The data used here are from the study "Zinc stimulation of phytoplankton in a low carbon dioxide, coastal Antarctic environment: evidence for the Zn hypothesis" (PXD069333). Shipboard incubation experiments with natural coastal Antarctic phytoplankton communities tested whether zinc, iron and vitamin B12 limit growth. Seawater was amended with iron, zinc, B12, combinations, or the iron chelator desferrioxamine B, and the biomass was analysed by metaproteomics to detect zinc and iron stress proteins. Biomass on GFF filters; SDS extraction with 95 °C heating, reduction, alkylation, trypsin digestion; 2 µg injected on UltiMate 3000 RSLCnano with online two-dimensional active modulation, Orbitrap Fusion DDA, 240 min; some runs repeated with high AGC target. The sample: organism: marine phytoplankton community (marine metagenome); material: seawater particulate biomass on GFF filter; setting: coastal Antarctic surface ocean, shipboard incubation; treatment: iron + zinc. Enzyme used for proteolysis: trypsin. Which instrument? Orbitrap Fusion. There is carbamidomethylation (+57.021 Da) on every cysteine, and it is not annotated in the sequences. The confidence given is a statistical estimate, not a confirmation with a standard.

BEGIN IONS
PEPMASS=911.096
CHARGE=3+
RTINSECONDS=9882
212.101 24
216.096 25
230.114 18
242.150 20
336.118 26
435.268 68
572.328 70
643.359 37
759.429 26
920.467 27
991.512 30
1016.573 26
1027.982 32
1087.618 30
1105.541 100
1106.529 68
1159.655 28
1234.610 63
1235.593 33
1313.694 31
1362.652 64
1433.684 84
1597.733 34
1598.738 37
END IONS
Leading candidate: DGYQTLLNTEYAQENANYAHFLR (0.90)
Molecular formula: C121H175N33O40
Calculated mass: 2730.2674 Da
Bond coverage: 10 of 22
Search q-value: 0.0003
Ions assigned:
212.101	QT-H2O internal
216.096	NT internal
230.114	QT internal
336.118	b3
435.268	y3
572.328	y4
643.359	y5
920.467	y7
991.512	y8
1105.541	y9
1234.610	y10
1362.652	y11
1433.684	y12